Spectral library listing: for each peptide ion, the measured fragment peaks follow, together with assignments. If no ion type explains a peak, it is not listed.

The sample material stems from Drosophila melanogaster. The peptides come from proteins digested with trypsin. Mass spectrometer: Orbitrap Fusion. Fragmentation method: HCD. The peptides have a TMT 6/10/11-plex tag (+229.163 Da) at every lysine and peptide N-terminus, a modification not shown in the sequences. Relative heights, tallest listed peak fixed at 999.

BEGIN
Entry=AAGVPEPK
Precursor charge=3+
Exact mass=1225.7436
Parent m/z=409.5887
Ion m/z	height	Ion
199.1084	282	int PE-CO
227.1036	154	int PE
230.1709	307	cleaved tag
237.1687	178	y(2)++
273.2134	75	a(1)
301.2084	141	b(1)
341.2115	11	y(4)-H2O++
344.2509	53	a(2)
372.2460	239	b(2)
376.2769	398	y(1)
401.2727	69	a(3)
428.2660	17	y(6)++
429.2671	999	b(3)
473.3302	810	y(2)
500.3417	372	a(4)
528.3369	461	b(4)
584.3641	62	y(3)-H2O
602.3748	19	y(3)
END
ID confidence: 99%

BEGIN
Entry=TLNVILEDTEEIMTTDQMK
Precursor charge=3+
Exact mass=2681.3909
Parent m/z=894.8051
Ion m/z	height	Ion
215.1391	55	int LE-CO
217.0820	59	int DT
230.1703	200	cleaved tag
231.0976	79	int TE
243.1340	118	int LE
259.0925	104	int EE
358.1609	94	int LED
360.1401	60	int TEE
376.2757	474	y(1)
444.3019	77	b(2)
507.3165	366	y(2)
558.3452	331	b(3)
618.3483	149	y(3)-NH3
629.4188	130	a(4)
635.3753	329	y(3)
657.4137	778	b(4)
750.4025	247	y(4)
770.4979	999	b(5)
851.4503	258	y(5)
883.5823	493	b(6)
952.4980	310	y(6)
1012.6249	243	b(7)
1083.5382	227	y(7)
1127.6517	202	b(8)
1228.7000	53	b(9)
1357.7422	52	b(10)
1358.7455	55	b(10) isotope
1486.7850	94	b(11)
1487.7882	108	b(11) isotope
END
ID confidence: 99%

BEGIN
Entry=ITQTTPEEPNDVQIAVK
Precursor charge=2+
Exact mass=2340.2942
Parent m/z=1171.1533
Ion m/z	height	Ion
227.1026	92	int PE
230.1700	999	cleaved tag
315.2590	340	a(1)
327.1295	245	int PND
343.2539	492	b(1)
356.1450	156	int PEE
376.2753	723	y(1)
426.1979	139	int PNDV
444.3015	314	b(2)
475.3435	379	y(2)
544.3651	131	a(3)
546.3809	605	y(3)
554.2564	181	int PNDVQ
572.3600	437	b(3)
645.4129	153	a(4)
655.3973	119	b(4)-H2O
659.4650	282	y(4)
667.3406	75	int PNDVQI
673.4077	588	b(4)
682.2675	171	int PEEPND
746.4606	215	a(5)
756.4448	209	b(5)-H2O
774.4554	830	b(5)
787.5236	224	y(5)
886.5923	297	y(6)
1000.5504	204	b(7)
1001.6187	70	y(7)
1101.5981	124	a(8)
1129.5927	497	b(8)
1212.7139	325	y(9)
1455.7158	150	b(11)
1567.8513	193	y(12)
END
ID confidence: 99%